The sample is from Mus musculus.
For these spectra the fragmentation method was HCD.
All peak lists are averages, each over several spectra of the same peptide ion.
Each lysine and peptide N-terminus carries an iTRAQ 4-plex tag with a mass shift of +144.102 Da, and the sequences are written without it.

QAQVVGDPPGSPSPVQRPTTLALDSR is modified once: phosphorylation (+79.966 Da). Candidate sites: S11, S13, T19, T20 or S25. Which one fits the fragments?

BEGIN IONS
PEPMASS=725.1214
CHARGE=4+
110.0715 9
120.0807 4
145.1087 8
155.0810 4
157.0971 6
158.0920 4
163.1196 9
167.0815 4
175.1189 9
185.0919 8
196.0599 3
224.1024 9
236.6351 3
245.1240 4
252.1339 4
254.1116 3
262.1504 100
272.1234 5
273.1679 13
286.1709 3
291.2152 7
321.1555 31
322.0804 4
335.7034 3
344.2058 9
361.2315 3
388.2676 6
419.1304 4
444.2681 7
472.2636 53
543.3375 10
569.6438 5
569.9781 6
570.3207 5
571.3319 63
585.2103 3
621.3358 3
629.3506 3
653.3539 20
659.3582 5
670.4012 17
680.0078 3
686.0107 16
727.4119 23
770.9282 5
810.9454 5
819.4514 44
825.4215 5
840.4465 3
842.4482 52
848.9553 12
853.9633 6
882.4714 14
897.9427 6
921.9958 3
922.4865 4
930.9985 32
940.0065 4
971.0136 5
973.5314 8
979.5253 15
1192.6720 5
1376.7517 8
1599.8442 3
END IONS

The modification is assigned to S11: QAQVVGDPPGS[Phospho]PSPVQRPTTLALDSR. There is a fit between y14²⁺ at 770.9282 and y15²⁺ at 819.4514 and S11, and none between y14²⁺ at 770.9282 and y15²⁺ at 819.4514 and S13. Agreement with y14²⁺ at 770.9282, y15²⁺ at 819.4514 and y9 at 973.5314 is found for S11 but not for T19. A modification at S11 accounts for y14²⁺ at 770.9282, y15²⁺ at 819.4514 and y9 at 973.5314, whereas one at T20 does not.

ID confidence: 99%
What each peak is: intact tag = 145.11 | int PG = 155.08 | int VG = 157.10 | y1-NH3 = 158.09 | int PS-H2O = 167.08 | y1 = 175.12 | int PS = 185.09 | y2-NH3 = 245.12 | int PPG = 252.13 | y2 = 262.15 | int VGD = 272.12 | b1 = 273.17 | int TLA = 286.17 | int PGS[Phospho] = 322.08 | b2 = 344.21 | int PPGS[Phospho] = 419.13 | a3 = 444.27 | b3 = 472.26 | a4 = 543.34 | b4 = 571.33 | y11²⁺ = 629.35 | b5 = 670.40 | y19³⁺ = 686.01 | y14²⁺ = 770.93 | y15-NH3²⁺ = 810.95 | y15²⁺ = 819.45 | b7-NH3 = 825.42 | b7 = 842.45 | y16-H3PO4²⁺ = 853.96 | y17-H3PO4²⁺ = 882.47 | y18-H3PO4²⁺ = 931.00 | y9 = 973.53 | y19-H3PO4²⁺ = 979.53